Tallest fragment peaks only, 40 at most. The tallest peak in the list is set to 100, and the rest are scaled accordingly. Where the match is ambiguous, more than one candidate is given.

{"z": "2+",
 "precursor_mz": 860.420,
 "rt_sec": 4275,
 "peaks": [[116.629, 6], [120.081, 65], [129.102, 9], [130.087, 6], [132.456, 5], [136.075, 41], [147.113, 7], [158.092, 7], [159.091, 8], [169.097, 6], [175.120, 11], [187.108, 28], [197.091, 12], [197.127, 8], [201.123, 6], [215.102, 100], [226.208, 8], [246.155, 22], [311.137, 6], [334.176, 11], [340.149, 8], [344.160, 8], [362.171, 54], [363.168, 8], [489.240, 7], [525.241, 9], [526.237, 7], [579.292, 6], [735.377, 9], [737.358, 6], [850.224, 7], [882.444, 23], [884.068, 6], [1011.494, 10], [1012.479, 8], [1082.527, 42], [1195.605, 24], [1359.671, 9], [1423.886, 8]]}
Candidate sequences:
1. (+42.01)-TAFYLAEFFVNEAR (99%)
Calculated mass: 1718.8304 Da
Backbone bonds with an ion: 10 of 13
Source protein: Gamma-glutamyl hydrolase (GGH, Q92820)
Location: 267-280
Organism: Homo sapiens
Observed mass: 1718.825 Da
Peak assignments: 175.120 = y_1+, 246.155 = y_2+, 489.240 = y_4+, 735.377 = y_6+, 882.444 = y_7+, 1011.494 = y_8+, 1082.527 = y_9+, 1195.605 = y_10+, 215.102 = b_2+, 362.171 = b_3+, 525.241 = b_4+, 158.092 = y_1-NH3+, 197.091 = b_2-H2O+, 344.160 = b_3-H2O+, 187.108 = a_2+, 334.176 = a_3+, 311.137 = internal FY, 120.081 = Imm-F, 136.075 = Imm-Y

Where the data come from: In terms of species, the sample is from Homo sapiens. The sample: material: ejaculated spermatozoa. Digestion enzyme: trypsin. The data were collected using HCD fragmentation.